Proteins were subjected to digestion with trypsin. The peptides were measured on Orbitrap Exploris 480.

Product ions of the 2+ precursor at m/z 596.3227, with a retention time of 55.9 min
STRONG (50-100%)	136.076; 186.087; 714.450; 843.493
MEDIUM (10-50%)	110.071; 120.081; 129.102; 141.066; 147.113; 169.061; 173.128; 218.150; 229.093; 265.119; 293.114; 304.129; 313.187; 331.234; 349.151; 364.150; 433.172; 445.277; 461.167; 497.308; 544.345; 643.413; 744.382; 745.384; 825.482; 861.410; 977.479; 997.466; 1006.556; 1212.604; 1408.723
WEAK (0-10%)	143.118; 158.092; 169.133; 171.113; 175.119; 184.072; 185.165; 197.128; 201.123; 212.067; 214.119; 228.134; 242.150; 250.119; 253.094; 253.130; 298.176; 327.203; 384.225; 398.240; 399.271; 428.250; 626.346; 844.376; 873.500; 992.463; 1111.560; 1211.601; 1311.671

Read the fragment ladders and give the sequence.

Neutral mass 1190.631 Da (precursor m/z 596.3227, 2+).

y-ion ladder, read starting at the C-terminus, from H2O plus a proton (19.018):
y1 147.113: +128.095 = K
y2 218.150: +71.037 = A
y3 331.234: +113.084 = L/I
y4 445.277: +114.043 = N
y5 544.345: +99.068 = V
y6 643.413: +99.068 = V
y7 714.450: +71.037 = A
y8 843.493: +129.043 = E
y9 1006.556: +163.063 = Y
The gap from the last y ion to the whole peptide (MH+) is 185.08, which corresponds to a gap that could be A + N, or G + Q

Take a proton (1.007) as the start and read the b series from the N-terminus:
b2 186.087: +185.080 = a gap that could be A + N, or G + Q
b3 349.151: +163.064 = Y
b? 861.410: +512.259 = unidentified residues
From the last b ion to the whole peptide (MH+, less water): 312.22 = possibly R + R

Combined: <gap 185.080>YEAVVNLAK. These steps give only the mass of each gap. Mass does not tell L from I, so L stands for either.

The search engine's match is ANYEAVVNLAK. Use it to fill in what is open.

AN weighs 185.080, for the gap of 185.080.
Its calculated mass is 1190.630 Da, and the precursor gives 1190.631.

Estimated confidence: 99%
Fragment ions: y1 +K (147.113), y2 +A (218.150), y3 +L (331.234), y4 +N (445.277), y5 +V (544.345), y6 +V (643.413), y7 +A (714.450), y8 +E (843.493), y9 +Y (1006.556), b2 +AN (186.087), b3 +Y (349.151), b8 (861.410), y1-18 (129.102), y2-17 (201.123), y4-17 (428.250), y8-18 (825.482), b2-17 (169.061), b4-17 (461.167), b8-17 (844.376), a2 (158.092), internal AV-28 (143.118), internal AV (171.113), internal VN (214.119), internal NL (228.134), internal YE-28 (265.119), internal YE (293.114), internal VVN (313.187), internal VNL (327.203), internal YEA (364.150), internal AVVN (384.225), internal VNLA (398.240), imm(Y) (136.076)